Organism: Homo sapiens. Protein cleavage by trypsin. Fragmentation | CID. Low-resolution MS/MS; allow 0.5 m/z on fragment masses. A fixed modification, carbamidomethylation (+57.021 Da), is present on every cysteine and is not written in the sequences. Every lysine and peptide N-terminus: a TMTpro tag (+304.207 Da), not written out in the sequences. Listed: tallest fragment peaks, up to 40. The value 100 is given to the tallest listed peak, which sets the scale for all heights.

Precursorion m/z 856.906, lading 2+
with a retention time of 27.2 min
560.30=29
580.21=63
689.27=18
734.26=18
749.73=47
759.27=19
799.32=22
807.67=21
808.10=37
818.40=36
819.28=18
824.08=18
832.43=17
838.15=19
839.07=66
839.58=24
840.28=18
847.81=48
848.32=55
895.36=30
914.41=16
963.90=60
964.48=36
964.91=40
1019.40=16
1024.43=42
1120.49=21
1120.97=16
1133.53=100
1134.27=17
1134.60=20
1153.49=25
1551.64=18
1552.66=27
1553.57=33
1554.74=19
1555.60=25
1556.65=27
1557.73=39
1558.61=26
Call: CDSVEEETGINR - 0.90
PTMs: only the fixed ones | Calculated mass: 1711.8008 Da | Matched intensity: 33% | Bond coverage: 4 of 11 | From protein: 3-hydroxy-3-methylglutaryl-coenzyme A reductase (HMGCR, P04035) | Stretches of unproven order: C1-D2, S3-E5, T8-R12
Fragment ions:
560.30: y5
580.21: b2
689.27: y6
818.40: y7
819.28: y7 isotope
848.32: precursor-H2O^2
895.36: b5
1024.43: b6
1133.53: y10
1153.49: b7